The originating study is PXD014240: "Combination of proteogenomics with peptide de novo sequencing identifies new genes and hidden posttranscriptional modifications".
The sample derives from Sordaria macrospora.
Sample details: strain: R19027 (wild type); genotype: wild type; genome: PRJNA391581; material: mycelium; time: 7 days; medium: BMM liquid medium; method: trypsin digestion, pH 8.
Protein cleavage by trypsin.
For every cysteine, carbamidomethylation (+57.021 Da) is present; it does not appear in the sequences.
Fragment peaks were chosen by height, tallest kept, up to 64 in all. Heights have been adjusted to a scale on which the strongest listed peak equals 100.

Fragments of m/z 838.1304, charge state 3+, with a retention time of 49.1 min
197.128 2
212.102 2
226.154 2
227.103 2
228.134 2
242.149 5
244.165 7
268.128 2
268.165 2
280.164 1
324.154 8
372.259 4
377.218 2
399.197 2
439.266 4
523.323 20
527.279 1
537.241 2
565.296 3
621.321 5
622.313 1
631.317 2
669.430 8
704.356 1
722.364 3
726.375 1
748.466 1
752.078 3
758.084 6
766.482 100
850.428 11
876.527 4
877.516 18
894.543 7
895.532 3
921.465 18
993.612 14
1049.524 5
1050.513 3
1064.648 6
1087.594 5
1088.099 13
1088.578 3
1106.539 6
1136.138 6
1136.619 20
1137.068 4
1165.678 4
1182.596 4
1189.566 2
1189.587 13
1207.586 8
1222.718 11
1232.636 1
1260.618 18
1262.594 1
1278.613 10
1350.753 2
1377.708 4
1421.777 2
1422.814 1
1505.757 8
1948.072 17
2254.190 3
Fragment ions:
- 244.165: y2 +PK
- 372.259: y3 +K
- 669.430: y6 +PSI
- 766.482: y7 +P
- 894.543: y8 +Q
- 993.612: y9 +V
- 1064.648: y10 +A
- 1165.678: y11 +T
- 1222.718: y12 +G
- 1350.753: y13 +Q
- 1948.072: y19
- 1087.594: y21(2+) +PE
- 1136.138: y22(2+) +P
- 242.149: b3 +VAA
- 565.296: b6 +PPE
- 226.154: y2-18
- 748.466: y7-18
- 876.527: y8-18
- 877.516: y8-17
- 439.266: y8-17(2+)
- 2254.190: y22-17
- 227.103: internal PE
- 228.134: internal VQ
- 324.154: internal PPE
- 523.323: internal PPSIK
- 527.279: internal PSLTQ
- 621.321: internal PPEPSL
Putative IDs:
#1 VAAPPEPSLTQAQGTAVQPPSIKPK, secure
PTMs: none
Molecular formula: C112H186N30O35
Monoisotopic mass: 2511.3697 Da
Error: -0.1 ppm
Share of listed intensity explained: 58%
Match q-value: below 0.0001
From protein: Association with the SNF1 complex (ASC) domain-containing protein (SMACR_02677, A0A8S9A2K6)
Position in protein: 56-80
Organism: Sordaria macrospora
Stretches of unproven order: V1-A3, P5-E6, P7-A12, P20-I22, P24-K25